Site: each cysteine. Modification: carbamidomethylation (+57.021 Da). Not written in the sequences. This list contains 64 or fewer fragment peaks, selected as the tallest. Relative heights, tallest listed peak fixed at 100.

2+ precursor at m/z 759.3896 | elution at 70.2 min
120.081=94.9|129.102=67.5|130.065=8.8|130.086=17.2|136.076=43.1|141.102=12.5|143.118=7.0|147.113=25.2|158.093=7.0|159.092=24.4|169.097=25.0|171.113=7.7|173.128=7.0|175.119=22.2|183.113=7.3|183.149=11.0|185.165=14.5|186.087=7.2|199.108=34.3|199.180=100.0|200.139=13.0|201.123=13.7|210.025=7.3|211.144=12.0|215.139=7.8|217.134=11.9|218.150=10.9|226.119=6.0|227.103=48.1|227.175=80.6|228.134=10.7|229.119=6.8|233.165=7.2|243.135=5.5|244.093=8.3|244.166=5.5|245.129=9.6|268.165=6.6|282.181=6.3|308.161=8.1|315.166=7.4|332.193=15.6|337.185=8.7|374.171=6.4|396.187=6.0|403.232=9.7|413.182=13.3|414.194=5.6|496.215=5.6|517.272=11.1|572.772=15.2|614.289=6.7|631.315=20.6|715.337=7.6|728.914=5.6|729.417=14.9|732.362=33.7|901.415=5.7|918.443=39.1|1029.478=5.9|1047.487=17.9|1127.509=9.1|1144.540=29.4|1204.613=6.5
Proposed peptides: {"ILFPEWTNNANAK": "99%"}
Modified residues: none
Calculated monoisotopic mass: 1516.7674 Da
Backbone bonds with an ion: 11 of 12
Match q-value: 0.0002
From protein: Flagellar filament outer layer protein (flaA, Q73M00)
Residues: 120-132
Order not shown by the fragments: none
Ion assignments:
120.081=94.9 Imm-F|129.102=67.5 y1-H2O|130.065=8.8 unassigned|130.086=17.2 y1-NH3|136.076=43.1 unassigned|141.102=12.5 unassigned|143.118=7.0 unassigned|147.113=25.2 y1|158.093=7.0 internal-NA-CO|159.092=24.4 Imm-W|169.097=25.0 unassigned|171.113=7.7 unassigned|173.128=7.0 unassigned|175.119=22.2 unassigned|183.113=7.3 unassigned|183.149=11.0 unassigned|185.165=14.5 unassigned|186.087=7.2 internal-NA|199.108=34.3 internal-PE-CO|199.180=100.0 a2|200.139=13.0 y2-H2O|201.123=13.7 y2-NH3|210.025=7.3 unassigned|211.144=12.0 unassigned|215.139=7.8 unassigned|217.134=11.9 internal-FP-CO|218.150=10.9 y2|226.119=6.0 unassigned|227.103=48.1 internal-PE|227.175=80.6 b2|228.134=10.7 unassigned|229.119=6.8 unassigned|233.165=7.2 unassigned|243.135=5.5 unassigned|244.093=8.3 unassigned|244.166=5.5 unassigned|245.129=9.6 internal-FP|268.165=6.6 unassigned|282.181=6.3 unassigned|308.161=8.1 unassigned|315.166=7.4 y3-NH3|332.193=15.6 y3|337.185=8.7 unassigned|374.171=6.4 internal-FPE|396.187=6.0 unassigned|403.232=9.7 y4|413.182=13.3 internal-PEW|414.194=5.6 unassigned|496.215=5.6 unassigned|517.272=11.1 y5|572.772=15.2 y10(2+)|614.289=6.7 y6-NH3|631.315=20.6 y6|715.337=7.6 y7-NH3|728.914=5.6 unassigned|729.417=14.9 unassigned|732.362=33.7 y7|901.415=5.7 y8-NH3|918.443=39.1 y8|1029.478=5.9 y9-H2O|1047.487=17.9 y9|1127.509=9.1 y10-NH3|1144.540=29.4 y10|1204.613=6.5 unassigned

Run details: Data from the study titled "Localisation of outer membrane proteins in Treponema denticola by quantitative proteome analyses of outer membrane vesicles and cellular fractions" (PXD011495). The sample under study is from Treponema denticola ATCC 35405. Sample details: strain: ATCC 35405. Proteolysis: trypsin. Recorded on Q Exactive.